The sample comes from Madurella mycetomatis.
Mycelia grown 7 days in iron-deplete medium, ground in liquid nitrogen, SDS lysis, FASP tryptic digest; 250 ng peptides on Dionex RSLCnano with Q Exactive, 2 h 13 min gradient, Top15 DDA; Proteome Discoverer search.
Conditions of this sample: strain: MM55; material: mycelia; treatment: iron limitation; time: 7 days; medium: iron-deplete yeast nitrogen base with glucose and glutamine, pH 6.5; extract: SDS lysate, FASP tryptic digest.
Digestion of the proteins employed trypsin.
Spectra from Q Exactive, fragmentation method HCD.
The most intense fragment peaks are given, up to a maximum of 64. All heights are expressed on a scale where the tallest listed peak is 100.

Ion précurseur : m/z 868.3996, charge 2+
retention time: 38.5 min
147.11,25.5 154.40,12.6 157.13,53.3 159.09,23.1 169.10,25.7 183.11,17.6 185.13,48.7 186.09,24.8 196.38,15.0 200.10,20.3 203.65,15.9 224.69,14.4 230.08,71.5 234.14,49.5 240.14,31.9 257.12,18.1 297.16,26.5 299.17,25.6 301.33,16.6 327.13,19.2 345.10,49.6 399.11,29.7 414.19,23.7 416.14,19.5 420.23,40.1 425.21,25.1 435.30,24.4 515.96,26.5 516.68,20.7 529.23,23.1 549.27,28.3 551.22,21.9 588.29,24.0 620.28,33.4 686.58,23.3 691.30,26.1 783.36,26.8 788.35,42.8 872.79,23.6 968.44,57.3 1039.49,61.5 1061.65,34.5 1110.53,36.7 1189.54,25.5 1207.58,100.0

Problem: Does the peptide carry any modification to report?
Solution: No modifications to list.

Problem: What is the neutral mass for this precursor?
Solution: It is 1734.785 Da, since (m/z − 1.00728) × 2 gives that value.

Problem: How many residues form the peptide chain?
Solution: Peptide length = 16 residues.

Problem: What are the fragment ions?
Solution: 147.11 -> y(1), 234.14 -> y(2), 420.23 -> y(3), 549.27 -> y(4), 783.36 -> y(6), 968.44 -> y(8), 1039.49 -> y(9), 1110.53 -> y(10), 1207.58 -> y(11), 185.13 -> b(2), 299.17 -> b(3), 414.19 -> b(4), 529.23 -> b(5), 157.13 -> a(2), 169.10 -> internal PA, 186.09 -> internal AN, 200.10 -> internal AAG, 230.08 -> internal ND, 240.14 -> internal PAA, 257.12 -> internal AGQ, 297.16 -> internal PAAG, 345.10 -> internal NDD, 416.14 -> internal ANDD, 425.21 -> internal PAAGQ, 159.09 -> Imm-W

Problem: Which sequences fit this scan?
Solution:
#1 LANDDPAAGQYAEWSK, almost certain, 99%

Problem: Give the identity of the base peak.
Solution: The peak at m/z 1207.58 comes from y(11), that is, the last 11 residues (PAAGQYAEWSK), charge 1+.

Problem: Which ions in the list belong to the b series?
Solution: b2, b3, b4 and b5.

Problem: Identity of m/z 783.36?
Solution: m/z 783.36 is labelled y(6), which refers to the last 6 residues (YAEWSK), charge 1+.